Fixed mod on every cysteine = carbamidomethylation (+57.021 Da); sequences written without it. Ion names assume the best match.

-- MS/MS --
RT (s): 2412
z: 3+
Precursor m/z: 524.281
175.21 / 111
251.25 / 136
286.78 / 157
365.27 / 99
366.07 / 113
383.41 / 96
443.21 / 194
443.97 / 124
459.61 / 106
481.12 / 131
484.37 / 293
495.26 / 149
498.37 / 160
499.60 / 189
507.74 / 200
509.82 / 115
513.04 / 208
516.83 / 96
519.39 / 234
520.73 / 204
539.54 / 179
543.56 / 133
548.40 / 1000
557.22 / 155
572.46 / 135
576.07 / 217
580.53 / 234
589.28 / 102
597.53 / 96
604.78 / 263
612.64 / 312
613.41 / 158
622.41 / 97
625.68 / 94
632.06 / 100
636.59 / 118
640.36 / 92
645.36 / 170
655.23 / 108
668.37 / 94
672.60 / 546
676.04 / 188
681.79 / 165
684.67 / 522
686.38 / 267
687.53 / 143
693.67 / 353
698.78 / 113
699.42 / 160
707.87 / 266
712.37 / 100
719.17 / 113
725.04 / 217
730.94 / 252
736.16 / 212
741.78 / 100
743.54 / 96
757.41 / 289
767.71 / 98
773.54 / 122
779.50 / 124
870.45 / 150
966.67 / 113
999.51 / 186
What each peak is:
175.21 → y1 +R
507.74 → y8(2+)
672.60 → y11(2+) +AEE
686.38 → b6
757.41 → b7 +A
870.45 → b8 +L
999.51 → b9 +E
557.22 → b5 or b10(2+)
572.46 → y4 or y9(2+)
687.53 → b6+i
Top candidate: ARAEEEALELQRR
How sure: 99%
PTMs: none
Molecular formula: C64H111N23O23
Calculated mass: 1569.8223 Da
Backbone bonds with an ion: 7 of 12
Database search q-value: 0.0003
Protein match: Plectin isoform X1 (PLEC, A0A6J0ULI9)

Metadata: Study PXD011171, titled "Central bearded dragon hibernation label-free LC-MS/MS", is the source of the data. In terms of species, the sample is from Pogona vitticeps. The proteins underwent trypsin digestion. Tandem mass spectra were obtained on Orbitrap Fusion Lumos. Fragment m/z values are accurate only to about 0.5.